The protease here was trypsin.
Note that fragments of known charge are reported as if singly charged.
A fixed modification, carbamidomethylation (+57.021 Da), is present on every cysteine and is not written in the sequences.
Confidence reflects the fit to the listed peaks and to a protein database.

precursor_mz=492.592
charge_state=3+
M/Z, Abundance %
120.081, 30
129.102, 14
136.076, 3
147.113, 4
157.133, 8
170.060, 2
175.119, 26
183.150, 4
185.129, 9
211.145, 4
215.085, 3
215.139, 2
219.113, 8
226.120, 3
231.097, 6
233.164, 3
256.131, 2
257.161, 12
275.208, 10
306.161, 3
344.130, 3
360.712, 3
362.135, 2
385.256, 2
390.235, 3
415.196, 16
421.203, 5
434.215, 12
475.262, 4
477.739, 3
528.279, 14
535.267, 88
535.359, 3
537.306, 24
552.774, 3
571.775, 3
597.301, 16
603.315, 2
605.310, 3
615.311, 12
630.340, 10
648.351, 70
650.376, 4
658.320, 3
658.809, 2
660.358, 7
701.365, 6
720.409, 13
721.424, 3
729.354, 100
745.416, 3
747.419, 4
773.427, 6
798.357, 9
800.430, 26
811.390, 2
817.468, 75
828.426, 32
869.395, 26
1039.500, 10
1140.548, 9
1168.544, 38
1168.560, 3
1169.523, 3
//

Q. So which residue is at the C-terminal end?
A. Arginine (R).

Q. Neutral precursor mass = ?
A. The neutral mass is 1474.754 Da, from (m/z − 1.00728) × 3.

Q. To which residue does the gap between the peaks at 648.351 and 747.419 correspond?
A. The gap equals 99.068 and corresponds to valine (V), which has a residue mass of 99.068.

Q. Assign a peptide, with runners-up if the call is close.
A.
  REELSNVLTQMR - 99%

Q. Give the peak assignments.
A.
175.119,y1
306.161,y2
434.215,y3
535.267,y4
648.351,y5
747.419,y6
415.196,b3
528.279,b4
615.311,b5
729.354,b6
828.426,b7
630.340,y5-H2O
256.131,b4-NH3++
597.301,b5-H2O
811.390,b7-NH3
800.430,a7
215.139,LT internal

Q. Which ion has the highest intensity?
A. At m/z 729.354 the ion is b6, which denotes the first 6 residues (REELSN), charge 1+.